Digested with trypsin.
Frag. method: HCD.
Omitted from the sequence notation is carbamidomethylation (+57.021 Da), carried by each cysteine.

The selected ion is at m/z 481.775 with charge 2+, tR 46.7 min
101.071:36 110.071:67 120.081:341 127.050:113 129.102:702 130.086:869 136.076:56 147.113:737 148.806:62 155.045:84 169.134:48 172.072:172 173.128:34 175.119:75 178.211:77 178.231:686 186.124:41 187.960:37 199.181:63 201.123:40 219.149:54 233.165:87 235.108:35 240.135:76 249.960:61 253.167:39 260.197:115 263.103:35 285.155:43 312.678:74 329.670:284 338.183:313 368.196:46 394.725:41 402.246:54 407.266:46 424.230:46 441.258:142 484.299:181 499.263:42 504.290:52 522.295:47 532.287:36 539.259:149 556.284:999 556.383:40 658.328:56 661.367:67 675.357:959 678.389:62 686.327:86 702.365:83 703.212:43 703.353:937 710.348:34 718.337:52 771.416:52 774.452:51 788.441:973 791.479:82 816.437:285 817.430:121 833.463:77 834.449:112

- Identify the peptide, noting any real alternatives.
  GNIRDFLK
Match probability: 99%

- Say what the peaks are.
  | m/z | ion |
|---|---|
| 120.081 | immonium F |
| 129.102 | y1-H2O |
| 130.086 | y1-NH3 |
| 147.113 | y1 |
| 155.045 | b2-NH3 |
| 172.072 | b2 |
| 235.108 | int DF-CO |
| 260.197 | y2 |
| 263.103 | int DF |
| 285.155 | b3 |
| 407.266 | y3 |
| 424.230 | b4-NH3 |
| 441.258 | b4 |
| 499.263 | int NIRD |
| 522.295 | y4 |
| 532.287 | int IRDF |
| 539.259 | b5-NH3 |
| 556.284 | b5 |
| 661.367 | y5-NH3 |
| 675.357 | a6 |
| 678.389 | y5 |
| 686.327 | b6-NH3 |
| 703.353 | b6 |
| 774.452 | y6-NH3 |
| 788.441 | a7 |
| 791.479 | y6 |
| 816.437 | b7 |